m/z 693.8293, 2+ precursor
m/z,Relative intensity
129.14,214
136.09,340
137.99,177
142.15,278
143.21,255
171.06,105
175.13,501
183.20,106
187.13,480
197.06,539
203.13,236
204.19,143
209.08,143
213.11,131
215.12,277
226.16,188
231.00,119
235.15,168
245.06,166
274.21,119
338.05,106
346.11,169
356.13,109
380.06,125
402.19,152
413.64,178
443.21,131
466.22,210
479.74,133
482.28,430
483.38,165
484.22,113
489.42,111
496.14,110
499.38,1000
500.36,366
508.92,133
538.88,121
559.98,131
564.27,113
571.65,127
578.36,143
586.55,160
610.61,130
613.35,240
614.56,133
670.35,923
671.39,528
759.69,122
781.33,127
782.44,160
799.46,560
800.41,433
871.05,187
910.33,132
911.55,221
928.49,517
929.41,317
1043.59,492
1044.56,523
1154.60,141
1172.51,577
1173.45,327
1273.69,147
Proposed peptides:
  DVPLM[+15.9949]GLY[+79.9663]QVR (95%)
Modified residues: oxidation on M5 and phosphorylation on Y8
Elemental formula: C58H96N15O20PS
Calculated mass: 1385.6414 Da
Error: +1.9 ppm
Intensity explained: 18%
Bonds covered: 4 of 10
Measured neutral mass: 1385.644 Da
Residues the ladder does not order: D1-V2, P3-Y8
What each peak is:
- y1, 175.13
- a2, 187.13
- b2-H2O, 197.06
- b2, 215.12
- y2, 274.21
- y3, 402.19
- y9, 1172.51
- y9 isotope, 1173.45

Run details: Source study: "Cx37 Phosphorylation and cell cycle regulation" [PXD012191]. Material from Mus musculus was analysed. Conditions of this sample: strain: iRin37-WT (rat insulinoma cell line); material: cells, immunoprecipitated Cx37 gel band; genotype: doxycycline-inducible wild type Cx37; time: 24 h doxycycline induction; extract: Cx37 immunoprecipitation, in-gel trypsin digest. The experiment used Orbitrap Fusion Lumos as its mass spectrometer. Fragments were measured at unit resolution, so match them within 0.5 m/z.